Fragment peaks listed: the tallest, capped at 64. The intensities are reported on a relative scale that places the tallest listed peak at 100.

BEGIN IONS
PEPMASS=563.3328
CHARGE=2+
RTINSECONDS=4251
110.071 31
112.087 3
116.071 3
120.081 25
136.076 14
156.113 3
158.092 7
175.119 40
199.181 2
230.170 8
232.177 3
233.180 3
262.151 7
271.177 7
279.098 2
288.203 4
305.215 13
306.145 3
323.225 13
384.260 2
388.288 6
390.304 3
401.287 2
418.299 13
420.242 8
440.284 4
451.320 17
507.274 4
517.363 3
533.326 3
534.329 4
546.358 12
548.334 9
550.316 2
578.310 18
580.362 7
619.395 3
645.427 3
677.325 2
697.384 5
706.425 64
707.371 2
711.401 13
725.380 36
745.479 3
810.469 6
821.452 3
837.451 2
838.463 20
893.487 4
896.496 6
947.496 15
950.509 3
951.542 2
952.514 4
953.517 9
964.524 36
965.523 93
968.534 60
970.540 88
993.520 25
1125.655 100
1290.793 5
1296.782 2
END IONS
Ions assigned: 112.087 = immonium R-NH3 | 120.081 = immonium F | 158.092 = y1-NH3 | 175.119 = y1 | 271.177 = y2-NH3 | 288.203 = y2 | 305.215 = tag ion | 306.145 = internal SAF | 384.260 = y3-NH3 | 401.287 = y3 | 420.242 = b1 | 507.274 = b2 | 550.316 = a3 | 578.310 = b3 | 619.395 = y5 | 697.384 = a4 | 706.425 = y6 | 707.371 = b4-H2O | 725.380 = b4 | 810.469 = a5 | 838.463 = b5 | 951.542 = b6 | 1125.655 = parent
Leading candidate: [+304.2071]-DSAFLLR (0.95); alternatively [+304.2071]-DGTFLIR (0.05)
Different peptides fit this precursor.
Calculated mass: 1124.6514 Da
Bonds covered: 6 of 6
Taxon: Rattus norvegicus
Observed mass: 1124.651 Da
Residues the ladder does not order: none

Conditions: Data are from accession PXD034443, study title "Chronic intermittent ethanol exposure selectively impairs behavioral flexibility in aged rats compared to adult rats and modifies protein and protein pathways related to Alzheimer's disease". Organism(s): Rattus norvegicus. Conditions of this sample: material: hippocampus; time: young adult (8 weeks old at start); tmt mix: ethanol gavage and water gavage rats; fraction: 5. Proteolysis was carried out with trypsin. Data were collected on Q Exactive HF.